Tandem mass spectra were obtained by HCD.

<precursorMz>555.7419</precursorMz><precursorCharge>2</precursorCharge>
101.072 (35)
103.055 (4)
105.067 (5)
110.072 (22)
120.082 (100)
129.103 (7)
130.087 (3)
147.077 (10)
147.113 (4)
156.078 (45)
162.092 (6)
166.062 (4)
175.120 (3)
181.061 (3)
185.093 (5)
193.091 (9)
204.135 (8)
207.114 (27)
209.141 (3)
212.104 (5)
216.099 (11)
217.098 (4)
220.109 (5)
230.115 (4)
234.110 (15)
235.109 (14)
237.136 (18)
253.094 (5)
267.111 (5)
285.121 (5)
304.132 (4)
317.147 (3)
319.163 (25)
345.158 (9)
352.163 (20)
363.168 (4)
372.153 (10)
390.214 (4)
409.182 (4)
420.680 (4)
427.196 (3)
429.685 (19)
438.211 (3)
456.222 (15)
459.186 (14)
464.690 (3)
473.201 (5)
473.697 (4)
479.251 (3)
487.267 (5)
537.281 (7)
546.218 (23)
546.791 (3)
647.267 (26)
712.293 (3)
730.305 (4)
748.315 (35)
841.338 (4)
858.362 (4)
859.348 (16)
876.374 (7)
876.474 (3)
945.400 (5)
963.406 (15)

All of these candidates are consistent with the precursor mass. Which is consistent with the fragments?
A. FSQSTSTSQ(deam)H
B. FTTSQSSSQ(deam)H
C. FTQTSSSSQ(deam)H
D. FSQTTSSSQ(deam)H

Answer: D (FSQTTSSSQ(deam)H).

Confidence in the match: almost certain
Peak annotations:
immonium F 120.08
y1 156.08
y7 748.32
immonium Q 101.07
a2 207.11
y6 647.27
y5 546.22
immonium H 110.07
y8-H2O++ 429.69
y8-NH3 859.35
y9 963.41
b2 235.11
y4 459.19
internal SQ 216.10
y3 372.15
b3-H2O 345.16
y8 876.37
y2 285.12
y2-H2O 267.11
y9-H2O++ 473.20
y9-H2O 945.40
internal QT-H2O 212.10
y8-H2O 858.36
y7-H2O 730.31
internal QT 230.12
b2-H2O 217.10
y9-NH3++ 473.70
b3 363.17
internal SQT 317.15